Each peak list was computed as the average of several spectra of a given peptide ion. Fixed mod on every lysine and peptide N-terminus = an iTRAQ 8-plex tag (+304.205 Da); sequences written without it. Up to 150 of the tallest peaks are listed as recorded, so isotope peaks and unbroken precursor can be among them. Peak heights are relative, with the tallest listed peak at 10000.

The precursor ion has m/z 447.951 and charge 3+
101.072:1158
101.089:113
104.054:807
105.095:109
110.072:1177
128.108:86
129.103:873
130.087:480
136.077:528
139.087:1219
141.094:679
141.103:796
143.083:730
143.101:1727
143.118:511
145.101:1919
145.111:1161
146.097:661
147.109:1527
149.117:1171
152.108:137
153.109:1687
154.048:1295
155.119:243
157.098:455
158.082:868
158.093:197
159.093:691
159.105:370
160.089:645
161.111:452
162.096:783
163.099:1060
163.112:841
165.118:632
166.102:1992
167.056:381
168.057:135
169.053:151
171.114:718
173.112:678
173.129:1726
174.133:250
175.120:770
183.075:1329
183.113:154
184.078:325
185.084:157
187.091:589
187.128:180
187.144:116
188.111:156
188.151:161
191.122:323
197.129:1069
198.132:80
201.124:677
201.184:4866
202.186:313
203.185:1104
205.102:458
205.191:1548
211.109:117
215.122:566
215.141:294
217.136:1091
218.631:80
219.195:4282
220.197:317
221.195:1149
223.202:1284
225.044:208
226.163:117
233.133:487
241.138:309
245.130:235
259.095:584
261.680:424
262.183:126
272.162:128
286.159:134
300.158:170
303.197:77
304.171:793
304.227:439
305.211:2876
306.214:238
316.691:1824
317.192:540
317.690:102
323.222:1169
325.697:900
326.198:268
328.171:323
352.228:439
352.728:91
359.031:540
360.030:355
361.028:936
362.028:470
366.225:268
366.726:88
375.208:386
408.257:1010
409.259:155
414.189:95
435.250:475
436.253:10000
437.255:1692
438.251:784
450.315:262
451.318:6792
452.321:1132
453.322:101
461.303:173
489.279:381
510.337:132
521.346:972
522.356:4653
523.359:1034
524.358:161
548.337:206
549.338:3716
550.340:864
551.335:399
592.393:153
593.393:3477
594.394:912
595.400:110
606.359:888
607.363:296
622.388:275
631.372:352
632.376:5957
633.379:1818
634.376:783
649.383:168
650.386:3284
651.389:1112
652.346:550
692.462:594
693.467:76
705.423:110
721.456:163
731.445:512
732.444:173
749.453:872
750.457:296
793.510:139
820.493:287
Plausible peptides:
- MITVAAK (very high)
PTMs: only the fixed ones
Formula: C46[13C]14H108N14[15N]2O15S
Bond coverage: 6 of 6
Protein: Purine nucleoside phosphoramidase (hinT, P0ACE7)
Order taken from the database: none
Assignments: 451.318 y1 | 226.163 y1++ | 522.356 y2 | 261.680 y2++ | 593.393 y3 | 692.462 y4 | 793.510 y5 | 436.253 b1 | 549.338 b2 | 650.386 b3 | 749.453 b4 | 820.493 b5 | 632.376 b3-H2O | 731.445 b4-H2O | 408.257 a1 | 521.346 a2 | 622.388 a3 | 721.456 a4 | 272.162 int. TVA | 104.054 immonium M | 305.211 whole tag | 262.183 y2++ iso1 | 306.214 whole tag iso1 | 409.259 a1 iso1 | 437.255 b1 iso1 | 438.251 b1 iso2 | 452.321 y1 iso1 | 453.322 y1 iso2 | 523.359 y2 iso1 | 524.358 y2 iso2 | 550.340 b2 iso1 | 551.335 b2 iso2 | 594.394 y3 iso1 | 595.400 y3 iso2 | 633.379 b3-H2O iso1 | 634.376 b3-H2O iso2 | 651.389 b3 iso1 | 693.467 y4 iso1 | 732.444 b4-H2O iso1 | 750.457 b4 iso1

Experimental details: The sample originates from Escherichia coli. The spectra were recorded with HCD fragmentation.